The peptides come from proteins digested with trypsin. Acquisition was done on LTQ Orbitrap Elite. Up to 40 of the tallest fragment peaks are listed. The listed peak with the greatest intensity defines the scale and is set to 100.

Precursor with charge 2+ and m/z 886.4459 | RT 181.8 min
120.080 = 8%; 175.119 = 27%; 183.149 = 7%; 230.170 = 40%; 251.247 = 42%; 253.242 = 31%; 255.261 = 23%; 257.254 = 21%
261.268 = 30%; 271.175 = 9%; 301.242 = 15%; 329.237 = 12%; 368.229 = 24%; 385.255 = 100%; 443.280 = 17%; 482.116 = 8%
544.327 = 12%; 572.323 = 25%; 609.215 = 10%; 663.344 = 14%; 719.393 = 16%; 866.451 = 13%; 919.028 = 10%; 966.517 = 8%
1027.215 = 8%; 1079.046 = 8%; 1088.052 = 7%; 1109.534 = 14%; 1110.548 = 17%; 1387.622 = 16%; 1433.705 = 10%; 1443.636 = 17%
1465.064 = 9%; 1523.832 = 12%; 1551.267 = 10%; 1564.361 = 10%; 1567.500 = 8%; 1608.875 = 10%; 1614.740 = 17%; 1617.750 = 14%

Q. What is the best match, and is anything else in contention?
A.
  [+229.1629]-VNEFFQDYDPLR [0.99]

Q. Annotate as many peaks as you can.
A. 120.08: Imm-F, 175.12: y1+, 230.17: intact tag, 271.18: y2-NH3+, 301.24: a1+, 329.24: b1+, 368.23: y3-NH3+, 385.26: y3+, 443.28: b2+, 544.33: a3+, 572.32: b3+, 663.34: y5+, 719.39: b4+, 866.45: b5+, 1109.53: b7+, 1387.62: b9+, 1443.64: y11+

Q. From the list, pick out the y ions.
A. y1, y3, y5 and y11.

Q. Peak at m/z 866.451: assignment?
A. m/z: 866.451 | Ion: b5+ | Description: the first 5 residues (VNEFF), charge 1+

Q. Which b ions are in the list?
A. b1, b2, b3, b4, b5, b7 and b9.

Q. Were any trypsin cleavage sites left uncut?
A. Missed cleavages: none.